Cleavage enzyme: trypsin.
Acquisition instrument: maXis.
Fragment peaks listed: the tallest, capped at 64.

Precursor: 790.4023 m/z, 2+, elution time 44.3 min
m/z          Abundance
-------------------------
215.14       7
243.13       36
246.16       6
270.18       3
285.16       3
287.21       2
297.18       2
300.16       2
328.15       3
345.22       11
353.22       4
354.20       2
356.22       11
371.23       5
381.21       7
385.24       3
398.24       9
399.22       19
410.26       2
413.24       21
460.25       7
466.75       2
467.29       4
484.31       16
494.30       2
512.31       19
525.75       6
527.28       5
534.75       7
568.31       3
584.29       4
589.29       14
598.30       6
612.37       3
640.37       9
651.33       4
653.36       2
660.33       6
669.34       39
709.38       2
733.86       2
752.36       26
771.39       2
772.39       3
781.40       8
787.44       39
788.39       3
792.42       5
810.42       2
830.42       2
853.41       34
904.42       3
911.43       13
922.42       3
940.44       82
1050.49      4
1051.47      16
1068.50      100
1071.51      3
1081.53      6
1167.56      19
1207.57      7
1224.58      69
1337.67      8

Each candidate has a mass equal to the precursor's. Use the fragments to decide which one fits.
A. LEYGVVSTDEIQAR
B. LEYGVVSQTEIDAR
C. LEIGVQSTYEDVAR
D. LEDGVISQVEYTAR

Final answer: C, LEIGVQSTYEDVAR. A count of matched b and y ions gives 5 for A, 5 for B, 20 for C and 5 for D.

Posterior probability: 99%
Peak annotations: 246.16 (y2+); 345.22 (y3+); 460.25 (y4+); 589.29 (y5+); 752.36 (y6+); 853.41 (y7+); 940.44 (y8+); 1068.50 (y9+); 534.75 (y9++); 1167.56 (y10+); 584.29 (y10++); 1224.58 (y11+); 1337.67 (y12+); 669.34 (y12++); 733.86 (y13++); 243.13 (b2+); 356.22 (b3+); 413.24 (b4+); 512.31 (b5+); 640.37 (b6+); 922.42 (y8-H2O+); 1050.49 (y9-H2O+); 1051.47 (y9-NH3+); 525.75 (y9-H2O++); 1207.57 (y11-NH3+); 660.33 (y12-H2O++); 494.30 (b5-H2O+); 709.38 (b7-H2O+); 215.14 (a2+); 385.24 (a4+); 484.31 (a5+); 612.37 (a6+); 781.40 (precursor-H2O++); 270.18 (int. IGV); 285.16 (int. GVQ); 398.24 (int. IGVQ); 399.22 (int. EIGV)